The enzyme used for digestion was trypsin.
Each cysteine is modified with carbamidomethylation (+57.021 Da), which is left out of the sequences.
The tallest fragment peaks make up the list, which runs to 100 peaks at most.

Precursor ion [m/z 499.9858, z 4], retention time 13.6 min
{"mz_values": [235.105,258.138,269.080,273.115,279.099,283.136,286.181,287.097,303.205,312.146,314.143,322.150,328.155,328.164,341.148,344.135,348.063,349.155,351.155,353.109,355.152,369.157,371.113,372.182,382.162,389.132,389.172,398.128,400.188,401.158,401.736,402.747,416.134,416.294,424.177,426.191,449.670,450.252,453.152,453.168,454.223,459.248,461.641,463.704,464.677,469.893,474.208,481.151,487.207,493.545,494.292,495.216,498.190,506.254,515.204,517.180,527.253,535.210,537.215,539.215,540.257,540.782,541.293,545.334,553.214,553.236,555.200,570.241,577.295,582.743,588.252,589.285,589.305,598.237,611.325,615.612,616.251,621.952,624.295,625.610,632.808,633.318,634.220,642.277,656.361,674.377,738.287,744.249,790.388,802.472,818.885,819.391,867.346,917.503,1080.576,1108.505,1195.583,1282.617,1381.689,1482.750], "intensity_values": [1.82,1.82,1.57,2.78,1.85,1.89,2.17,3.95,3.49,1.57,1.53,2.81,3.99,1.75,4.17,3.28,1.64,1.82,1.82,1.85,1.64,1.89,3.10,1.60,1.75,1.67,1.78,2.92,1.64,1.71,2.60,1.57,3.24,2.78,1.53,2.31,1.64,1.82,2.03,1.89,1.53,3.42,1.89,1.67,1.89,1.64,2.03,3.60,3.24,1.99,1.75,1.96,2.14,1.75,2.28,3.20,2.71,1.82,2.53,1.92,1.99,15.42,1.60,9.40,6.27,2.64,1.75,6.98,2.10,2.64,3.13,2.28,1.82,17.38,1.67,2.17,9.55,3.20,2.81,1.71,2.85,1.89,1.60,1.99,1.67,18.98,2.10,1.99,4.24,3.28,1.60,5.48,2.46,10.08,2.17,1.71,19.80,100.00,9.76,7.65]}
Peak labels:
- int GNT, 273.115
- y2-NH3, 286.181
- int DGN, 287.097
- int GNTV, 372.182
- b4, 401.158
- y6 2+, 401.736
- int EDGN, 416.134
- y3, 416.294
- y7-H2O 2+, 450.252
- y7 2+, 459.248
- int SDYD, 481.151
- a5, 487.207
- b5, 515.204
- y8 2+, 540.782
- y4, 545.334
- a6, 588.252
- y9-H2O 2+, 589.285
- b6-H2O, 598.237
- b6, 616.251
- y10-H2O 2+, 632.808
- y5-H2O, 656.361
- y5, 674.377
- y6, 802.472
- y14-NH3 2+, 818.885
- y7, 917.503
- y9, 1195.583
- y10, 1282.617
- y11, 1381.689
Interpretation: VEDGNTVSDYDKEEIKR
Confidence: confident, 99%
Mass error: -12.2 ppm
Backbone bonds with an ion: 11 of 16
Neutral mass: 1995.914 Da
Order taken from the database: V1-G4, I15-R17